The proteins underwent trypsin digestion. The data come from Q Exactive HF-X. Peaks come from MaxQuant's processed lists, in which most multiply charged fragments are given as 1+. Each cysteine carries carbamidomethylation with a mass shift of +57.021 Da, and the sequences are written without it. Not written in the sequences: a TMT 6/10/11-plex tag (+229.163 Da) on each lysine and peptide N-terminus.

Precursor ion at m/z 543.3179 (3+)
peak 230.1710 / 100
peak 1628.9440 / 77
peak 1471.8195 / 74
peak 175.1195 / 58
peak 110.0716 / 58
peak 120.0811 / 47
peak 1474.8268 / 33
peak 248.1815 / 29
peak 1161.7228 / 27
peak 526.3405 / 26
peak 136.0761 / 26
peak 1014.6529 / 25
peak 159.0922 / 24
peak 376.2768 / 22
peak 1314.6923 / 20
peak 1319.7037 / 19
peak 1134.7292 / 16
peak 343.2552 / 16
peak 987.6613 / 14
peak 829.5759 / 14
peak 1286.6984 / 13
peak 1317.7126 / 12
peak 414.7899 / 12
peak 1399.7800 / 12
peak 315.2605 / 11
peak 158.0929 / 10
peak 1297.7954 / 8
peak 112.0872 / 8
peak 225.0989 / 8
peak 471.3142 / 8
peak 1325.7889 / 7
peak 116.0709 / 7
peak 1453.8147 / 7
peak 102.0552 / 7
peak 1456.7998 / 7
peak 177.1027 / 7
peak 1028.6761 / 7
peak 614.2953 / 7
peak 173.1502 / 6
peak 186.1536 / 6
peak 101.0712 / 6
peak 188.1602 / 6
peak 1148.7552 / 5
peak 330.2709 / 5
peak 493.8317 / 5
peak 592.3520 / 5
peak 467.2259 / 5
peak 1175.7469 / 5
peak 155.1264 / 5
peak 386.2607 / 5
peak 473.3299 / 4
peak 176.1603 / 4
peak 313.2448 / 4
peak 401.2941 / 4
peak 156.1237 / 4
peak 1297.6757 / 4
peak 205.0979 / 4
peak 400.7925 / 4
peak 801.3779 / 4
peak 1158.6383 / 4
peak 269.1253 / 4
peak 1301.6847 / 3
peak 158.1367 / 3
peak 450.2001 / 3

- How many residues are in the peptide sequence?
  The peptide has 8 residues.

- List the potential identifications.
  LQKWFYER
Certainty: almost certain
Also possible: none

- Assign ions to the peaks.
  101.0712: Q immonium
102.0552: E immonium
112.0872: R-NH3 immonium
120.0811: F immonium
136.0761: Y immonium
158.0929: y1-NH3
159.0922: W immonium
175.1195: y1
230.1710: intact tag
315.2605: a1
343.2552: b1
414.7899: b3^2
450.2001: y3-NH3
467.2259: y3
471.3142: b2
614.2953: y4
1014.6529: b4
1161.7228: b5

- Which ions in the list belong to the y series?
  y1, y3 and y4.